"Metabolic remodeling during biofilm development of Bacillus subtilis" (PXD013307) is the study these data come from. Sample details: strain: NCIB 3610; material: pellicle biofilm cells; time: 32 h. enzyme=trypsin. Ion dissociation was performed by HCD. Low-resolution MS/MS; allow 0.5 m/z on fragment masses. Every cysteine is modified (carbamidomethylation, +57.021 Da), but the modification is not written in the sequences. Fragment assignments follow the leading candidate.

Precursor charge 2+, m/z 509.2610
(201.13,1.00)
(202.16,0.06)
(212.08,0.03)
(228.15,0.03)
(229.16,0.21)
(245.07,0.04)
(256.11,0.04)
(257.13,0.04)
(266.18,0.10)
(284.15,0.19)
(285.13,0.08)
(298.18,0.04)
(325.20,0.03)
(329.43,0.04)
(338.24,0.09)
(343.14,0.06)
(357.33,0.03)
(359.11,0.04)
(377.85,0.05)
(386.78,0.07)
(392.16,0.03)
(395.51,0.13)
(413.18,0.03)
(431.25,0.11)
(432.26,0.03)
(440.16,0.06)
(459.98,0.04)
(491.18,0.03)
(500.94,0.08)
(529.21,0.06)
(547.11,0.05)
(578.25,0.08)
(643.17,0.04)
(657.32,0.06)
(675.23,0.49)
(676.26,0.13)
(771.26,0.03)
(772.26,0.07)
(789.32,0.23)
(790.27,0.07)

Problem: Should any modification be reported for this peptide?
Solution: The answer is no.

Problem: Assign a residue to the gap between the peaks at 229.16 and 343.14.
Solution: A gap of 113.98 fits asparagine (N), residue mass 114.04.

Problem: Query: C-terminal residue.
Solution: K = lysine.

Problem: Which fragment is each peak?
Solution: 284.15 (y2 +HK), 431.25 (y3 +F), 578.25 (y4 +F), 675.23 (y5 +P), 338.24 (y5^2+), 789.32 (y6 +N), 395.51 (y6^2+), 229.16 (b2 +DI), 343.14 (b3 +N), 440.16 (b4 +P), 266.18 (y2-H2O), 413.18 (y3-H2O), 657.32 (y5-H2O), 772.26 (y6-NH3), 325.20 (b3-H2O), 201.13 (a2), 432.26 (y3 13C), 676.26 (y5 13C), 790.27 (y6 13C)

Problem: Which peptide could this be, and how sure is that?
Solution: DINPFFHK - 99%

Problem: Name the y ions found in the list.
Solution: y2, y3, y4, y5 and y6.

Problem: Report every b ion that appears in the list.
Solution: b2, b3 and b4.